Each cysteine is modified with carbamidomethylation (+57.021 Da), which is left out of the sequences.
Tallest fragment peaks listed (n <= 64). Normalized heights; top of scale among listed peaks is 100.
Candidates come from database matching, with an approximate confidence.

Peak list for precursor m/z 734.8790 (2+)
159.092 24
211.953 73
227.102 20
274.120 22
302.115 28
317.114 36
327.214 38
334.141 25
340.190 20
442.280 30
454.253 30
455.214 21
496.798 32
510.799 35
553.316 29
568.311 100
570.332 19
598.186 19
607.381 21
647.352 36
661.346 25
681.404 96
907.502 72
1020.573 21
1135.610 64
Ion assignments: 334.141 (y2 +WE), 327.214 (b3 +GIR), 553.316 (b5 +PE), 681.404 (b6 +K), 907.502 (b8 +PE), 454.253 (b8^2+), 1020.573 (b9 +I), 510.799 (b9^2+), 1135.610 (b10 +D), 568.311 (b10^2+), 661.346 (b11^2+ +W), 227.102 (internal PE), 274.120 (internal DW-CO), 302.115 (internal DW), 340.190 (internal PEI), 455.214 (internal PEID), 159.092 (W immonium)
Putative peptide: GIRPEKPEIDWE [near certain]
Modified residues: none | Matched intensity: 72% | Backbone bonds with an ion: 7 of 11 | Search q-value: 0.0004 | Protein: GTPase HflX (hflX, Q57D27) | Species: Brucella abortus | Observed mass: 1467.743 Da | Order not fixed by the main ion series: G1-R3, P4-E5, P7-E8

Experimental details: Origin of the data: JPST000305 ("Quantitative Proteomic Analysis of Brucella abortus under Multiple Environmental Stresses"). Species: Brucella abortus. The sample: strain: 104-M; material: cells. The proteins were cleaved with trypsin. The measurements were made on Q Exactive.